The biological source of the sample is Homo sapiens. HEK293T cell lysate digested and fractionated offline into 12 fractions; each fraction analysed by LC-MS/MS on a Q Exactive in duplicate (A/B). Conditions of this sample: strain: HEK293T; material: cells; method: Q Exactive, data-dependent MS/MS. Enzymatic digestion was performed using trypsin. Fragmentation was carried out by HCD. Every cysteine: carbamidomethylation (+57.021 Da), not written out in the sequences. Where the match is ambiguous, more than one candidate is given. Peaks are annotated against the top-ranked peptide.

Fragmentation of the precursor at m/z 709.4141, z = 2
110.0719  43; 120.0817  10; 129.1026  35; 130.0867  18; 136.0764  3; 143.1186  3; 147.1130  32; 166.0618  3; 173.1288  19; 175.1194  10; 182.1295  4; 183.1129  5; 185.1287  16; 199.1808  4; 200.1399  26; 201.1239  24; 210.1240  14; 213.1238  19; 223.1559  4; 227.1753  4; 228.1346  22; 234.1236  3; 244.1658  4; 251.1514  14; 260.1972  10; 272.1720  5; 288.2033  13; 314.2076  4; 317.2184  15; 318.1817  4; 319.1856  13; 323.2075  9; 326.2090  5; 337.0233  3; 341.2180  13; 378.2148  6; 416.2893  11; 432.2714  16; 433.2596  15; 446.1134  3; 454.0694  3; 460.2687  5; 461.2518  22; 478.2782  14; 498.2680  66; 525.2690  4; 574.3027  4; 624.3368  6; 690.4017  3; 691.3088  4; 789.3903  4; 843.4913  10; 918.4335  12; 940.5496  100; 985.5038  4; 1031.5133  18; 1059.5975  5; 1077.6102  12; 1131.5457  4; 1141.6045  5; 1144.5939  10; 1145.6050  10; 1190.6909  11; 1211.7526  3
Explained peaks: 147.1130 -> y1 | 260.1972 -> y2 | 317.2184 -> y3 | 416.2893 -> y4 | 843.4913 -> y8 | 940.5496 -> y9 | 1077.6102 -> y10 | 1190.6909 -> y11 | 228.1346 -> b2 | 341.2180 -> b3 | 478.2782 -> b4 | 129.1026 -> y1-H2O | 130.0867 -> y1-NH3 | 1059.5975 -> y10-H2O | 210.1240 -> b2-H2O | 323.2075 -> b3-H2O | 460.2687 -> b4-H2O | 461.2518 -> b4-NH3 | 985.5038 -> b9-NH3 | 1141.6045 -> b11-NH3 | 200.1399 -> a2 | 223.1559 -> internal IH-CO | 251.1514 -> internal IH | 525.2690 -> internal PGLQE | 624.3368 -> internal PGLQEV | 110.0719 -> H immonium
Candidate sequences:
1. QVIHPGLQEVGLK, 99%
Modifications: none
Calculated monoisotopic mass: 1416.8089 Da
Mass error: +3.3 ppm
Backbone bonds with an ion: 8 of 12
From protein: MAX gene-associated protein (MGA, Q8IWI9)
Location: 721-733
Order taken from the database: Q1-V2, G6-E9